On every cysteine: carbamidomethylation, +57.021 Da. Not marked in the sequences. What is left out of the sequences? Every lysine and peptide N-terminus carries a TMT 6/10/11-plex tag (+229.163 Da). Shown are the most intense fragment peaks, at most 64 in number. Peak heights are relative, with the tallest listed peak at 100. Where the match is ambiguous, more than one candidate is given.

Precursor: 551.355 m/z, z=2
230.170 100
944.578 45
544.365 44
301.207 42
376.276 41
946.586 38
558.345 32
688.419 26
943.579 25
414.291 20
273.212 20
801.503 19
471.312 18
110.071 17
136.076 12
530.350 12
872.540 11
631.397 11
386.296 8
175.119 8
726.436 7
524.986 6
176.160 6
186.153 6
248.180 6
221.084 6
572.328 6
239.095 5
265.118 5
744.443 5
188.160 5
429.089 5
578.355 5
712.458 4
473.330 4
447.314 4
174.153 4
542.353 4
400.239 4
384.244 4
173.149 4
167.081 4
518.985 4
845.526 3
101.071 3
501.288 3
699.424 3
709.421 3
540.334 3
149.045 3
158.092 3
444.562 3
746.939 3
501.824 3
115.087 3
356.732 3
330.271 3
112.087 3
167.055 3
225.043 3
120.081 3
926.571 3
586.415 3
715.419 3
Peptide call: ALGSPAK
How sure: 0.99
Bond coverage: 6 of 6
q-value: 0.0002
Neutral mass: 1100.695 Da
Peak annotations: 230.170 cleaved tag, 544.365 y3, 301.207 b1, 376.276 y1, 558.345 b4, 688.419 y5, 414.291 b2, 273.212 a1, 801.503 y6, 471.312 b3, 530.350 a4, 631.397 y4, 386.296 a2, 726.436 b6, 447.314 y2, 542.353 precursor-H2O(2+), 540.334 b4-H2O

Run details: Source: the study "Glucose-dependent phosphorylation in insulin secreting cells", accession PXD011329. Biological source: Rattus norvegicus. Conditions of this sample: strain: INS-1E; material: cell lysate; medium: Krebs-Ringer bicarbonate HEPES buffer; extract: TiO2 phosphopeptide-enriched; multiplexed conditions: high glucose 16.7 mM and low glucose 2.5 mM at 5, 30 and 60 min. Peptides were produced with trypsin as the protease. Instrument for these spectra: LTQ Orbitrap Elite.